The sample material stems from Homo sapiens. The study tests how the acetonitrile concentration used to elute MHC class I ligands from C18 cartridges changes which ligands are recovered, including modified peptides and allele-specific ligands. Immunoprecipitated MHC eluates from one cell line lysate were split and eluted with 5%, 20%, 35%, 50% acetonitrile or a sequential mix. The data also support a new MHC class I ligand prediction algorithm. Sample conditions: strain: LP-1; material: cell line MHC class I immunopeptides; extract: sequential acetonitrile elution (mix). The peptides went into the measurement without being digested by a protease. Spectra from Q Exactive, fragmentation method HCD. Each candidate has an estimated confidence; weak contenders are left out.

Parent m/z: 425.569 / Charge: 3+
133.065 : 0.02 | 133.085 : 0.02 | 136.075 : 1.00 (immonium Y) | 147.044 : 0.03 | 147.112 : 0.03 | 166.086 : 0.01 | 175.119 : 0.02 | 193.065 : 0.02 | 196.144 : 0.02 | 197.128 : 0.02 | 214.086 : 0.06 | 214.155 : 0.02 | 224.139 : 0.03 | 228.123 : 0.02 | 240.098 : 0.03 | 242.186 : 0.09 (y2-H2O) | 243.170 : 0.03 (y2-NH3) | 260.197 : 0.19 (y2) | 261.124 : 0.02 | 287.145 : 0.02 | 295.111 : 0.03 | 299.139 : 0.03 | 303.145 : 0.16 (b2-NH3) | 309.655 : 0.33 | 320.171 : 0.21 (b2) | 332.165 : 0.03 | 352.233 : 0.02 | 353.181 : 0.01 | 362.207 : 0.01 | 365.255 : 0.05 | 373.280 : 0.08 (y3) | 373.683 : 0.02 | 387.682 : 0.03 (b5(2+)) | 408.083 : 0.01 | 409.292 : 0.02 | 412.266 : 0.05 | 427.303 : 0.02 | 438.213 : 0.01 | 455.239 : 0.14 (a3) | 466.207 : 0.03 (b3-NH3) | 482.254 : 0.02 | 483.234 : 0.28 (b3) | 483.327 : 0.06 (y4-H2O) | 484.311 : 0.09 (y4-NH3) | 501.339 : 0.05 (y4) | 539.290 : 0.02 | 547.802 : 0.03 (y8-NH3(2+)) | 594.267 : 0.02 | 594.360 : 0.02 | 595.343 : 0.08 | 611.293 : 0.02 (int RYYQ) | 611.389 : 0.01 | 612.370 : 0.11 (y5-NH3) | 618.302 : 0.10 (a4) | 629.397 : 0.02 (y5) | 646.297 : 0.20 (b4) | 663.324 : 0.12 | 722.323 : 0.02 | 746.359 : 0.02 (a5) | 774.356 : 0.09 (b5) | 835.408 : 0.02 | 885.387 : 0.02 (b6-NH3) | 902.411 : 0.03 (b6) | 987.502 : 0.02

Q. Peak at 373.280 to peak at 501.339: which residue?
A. For a gap of 128.059, the match is glutamine (Q), with residue mass 128.059.

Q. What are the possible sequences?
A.
1) YRYYQQLKL: very high

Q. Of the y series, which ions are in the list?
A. y2, y3, y4 and y5.

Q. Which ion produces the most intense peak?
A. The m/z 136.075 peak is immonium Y, meaning the immonium ion of tyrosine.

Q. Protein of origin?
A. Equilibrative nucleoside transporter 1 (SLC29A1, Q99808), residues 232 to 240.